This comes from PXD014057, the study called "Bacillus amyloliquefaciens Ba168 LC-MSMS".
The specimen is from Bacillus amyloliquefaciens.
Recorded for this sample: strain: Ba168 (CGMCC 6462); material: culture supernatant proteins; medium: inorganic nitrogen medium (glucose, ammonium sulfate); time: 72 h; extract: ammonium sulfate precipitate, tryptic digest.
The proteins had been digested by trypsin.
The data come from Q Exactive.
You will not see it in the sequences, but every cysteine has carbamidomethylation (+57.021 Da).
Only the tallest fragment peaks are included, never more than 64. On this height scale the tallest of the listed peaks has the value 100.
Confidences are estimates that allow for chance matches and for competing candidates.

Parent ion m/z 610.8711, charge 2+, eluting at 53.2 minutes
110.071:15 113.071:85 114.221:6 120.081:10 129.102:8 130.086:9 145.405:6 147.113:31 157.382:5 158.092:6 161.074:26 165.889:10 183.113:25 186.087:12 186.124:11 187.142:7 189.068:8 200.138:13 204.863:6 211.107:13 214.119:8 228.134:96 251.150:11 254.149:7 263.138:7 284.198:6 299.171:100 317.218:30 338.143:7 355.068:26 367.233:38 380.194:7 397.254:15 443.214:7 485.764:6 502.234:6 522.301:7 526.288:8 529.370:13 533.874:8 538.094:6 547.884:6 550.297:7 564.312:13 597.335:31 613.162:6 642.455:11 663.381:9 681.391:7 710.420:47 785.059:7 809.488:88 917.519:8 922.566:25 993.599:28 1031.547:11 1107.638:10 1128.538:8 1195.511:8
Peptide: INAIVLAEHLK
Confidence: 99%
Other contenders: n/a
Calculated monoisotopic mass: 1219.7289 Da; Mass error: -1.0 ppm; Intensity explained: 55%; Bonds covered: 8 of 10; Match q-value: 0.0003; From protein: Guanylate kinase (gmk, A0A9Q3LDE5); Residues: 179-189; Taxon: Bacillus amyloliquefaciens; Precursor neutral mass: 1219.728 Da; Order taken from the database: A7-E8, H9-L10
Assignments:
- Imm-H, 110.071
- y1-18, 129.102
- y1-17, 130.086
- y1, 147.113
- NA-28 internal, 158.092
- NA internal, 186.087
- a2, 200.138
- b2-17, 211.107
- b2, 228.134
- HL internal, 251.150
- AIV internal, 284.198
- b3, 299.171
- AEH internal, 338.143
- EHL internal, 380.194
- y3, 397.254
- y5, 597.335
- y6, 710.420
- y7, 809.488
- y8, 922.566
- y9, 993.599
- y10, 1107.638